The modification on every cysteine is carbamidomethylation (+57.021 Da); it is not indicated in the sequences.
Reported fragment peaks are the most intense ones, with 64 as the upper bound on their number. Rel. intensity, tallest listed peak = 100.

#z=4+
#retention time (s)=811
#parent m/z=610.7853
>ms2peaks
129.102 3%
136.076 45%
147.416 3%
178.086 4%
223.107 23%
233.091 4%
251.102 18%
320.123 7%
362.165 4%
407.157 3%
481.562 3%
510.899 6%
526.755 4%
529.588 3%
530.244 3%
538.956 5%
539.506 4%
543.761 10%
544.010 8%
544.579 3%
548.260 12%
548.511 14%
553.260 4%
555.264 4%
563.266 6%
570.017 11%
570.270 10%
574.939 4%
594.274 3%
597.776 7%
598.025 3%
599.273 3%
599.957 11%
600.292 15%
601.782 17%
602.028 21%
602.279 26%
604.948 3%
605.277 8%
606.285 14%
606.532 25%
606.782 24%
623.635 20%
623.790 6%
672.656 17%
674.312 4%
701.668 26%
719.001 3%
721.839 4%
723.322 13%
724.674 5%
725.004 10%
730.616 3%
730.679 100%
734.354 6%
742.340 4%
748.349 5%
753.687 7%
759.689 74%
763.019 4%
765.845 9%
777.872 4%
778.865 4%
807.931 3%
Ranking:
1) YSSSFAGHQKTHSGNKPYQCR - secure
Modifications: only the fixed ones
Elemental formula: C104H154N34O33S
Mass error: -0.7 ppm
Intensity explained: 69%
Precursor neutral mass: 2439.112 Da
Annotated peaks: 723.322 y5, 362.165 y5(2+), 555.264 y9(2+), 623.790 y10(2+), 674.312 y11(2+), 599.957 y15(3+), 623.635 y16(3+), 672.656 y17(3+), 701.668 y18(3+), 730.679 y19(3+), 548.260 y19(4+), 759.689 y20(3+), 570.017 y20(4+), 251.102 b2, 597.776 b11(2+), 233.091 b2-18, 320.123 b3-18, 407.157 b4-18, 223.107 a2, 606.285 p-18(4+), 606.532 p-17(4+), 136.076 imm. Y, 548.511 y19(4+) 13C, 570.270 y20(4+) 13C, 600.292 y15(3+) 13C, 606.782 p-17(4+) 13C

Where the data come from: Conditions of this sample: run type: standard. Fragmented by HCD. No biological sample was used; the peptides were synthesised.